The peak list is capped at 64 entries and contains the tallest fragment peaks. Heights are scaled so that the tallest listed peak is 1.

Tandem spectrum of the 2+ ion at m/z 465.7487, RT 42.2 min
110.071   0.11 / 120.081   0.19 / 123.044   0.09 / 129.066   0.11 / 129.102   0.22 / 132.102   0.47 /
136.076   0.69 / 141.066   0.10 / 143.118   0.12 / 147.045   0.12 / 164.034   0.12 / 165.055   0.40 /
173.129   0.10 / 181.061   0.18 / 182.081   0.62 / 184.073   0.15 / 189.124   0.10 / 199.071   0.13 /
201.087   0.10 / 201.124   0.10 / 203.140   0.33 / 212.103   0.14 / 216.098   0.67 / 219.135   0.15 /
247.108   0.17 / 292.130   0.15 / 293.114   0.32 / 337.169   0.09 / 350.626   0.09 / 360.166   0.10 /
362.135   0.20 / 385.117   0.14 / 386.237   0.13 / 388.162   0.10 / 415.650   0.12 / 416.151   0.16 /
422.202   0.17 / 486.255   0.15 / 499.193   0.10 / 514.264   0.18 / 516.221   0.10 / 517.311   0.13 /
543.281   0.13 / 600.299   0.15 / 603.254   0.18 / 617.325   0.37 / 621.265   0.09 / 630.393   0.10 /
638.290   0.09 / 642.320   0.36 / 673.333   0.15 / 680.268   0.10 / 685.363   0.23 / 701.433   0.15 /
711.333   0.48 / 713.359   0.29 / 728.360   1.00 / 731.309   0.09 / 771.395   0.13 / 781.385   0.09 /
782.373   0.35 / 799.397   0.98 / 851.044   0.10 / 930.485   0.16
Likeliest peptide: KEDLGGQAL (confident)
Mods: none
Matched intensity: 30%
Cleavages seen: 5 of 8
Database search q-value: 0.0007
From protein: GTPase IMAP family member 5 (GIMAP5, Q96F15)
Species: Homo sapiens
Neutral mass: 929.483 Da
Stretches of unproven order: K1-L4
Marked peaks:
* 132.102 = y1 +L
* 203.140 = y2 +A
* 486.255 = b4
* 543.281 = b5 +G
* 600.299 = b6 +G
* 728.360 = b7 +Q
* 799.397 = b8 +A
* 711.333 = b7-NH3
* 781.385 = b8-H2O
* 782.373 = b8-NH3

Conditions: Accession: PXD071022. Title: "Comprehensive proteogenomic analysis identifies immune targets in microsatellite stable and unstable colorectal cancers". The sample originates from Homo sapiens. Experimental condition: material: primary tumor tissue (colon); clinical group: colorectal adenocarcinoma; extract: HLA class I peptides (W6/32 immunoprecipitation). Protease: none. Which instrument? Orbitrap Ascend.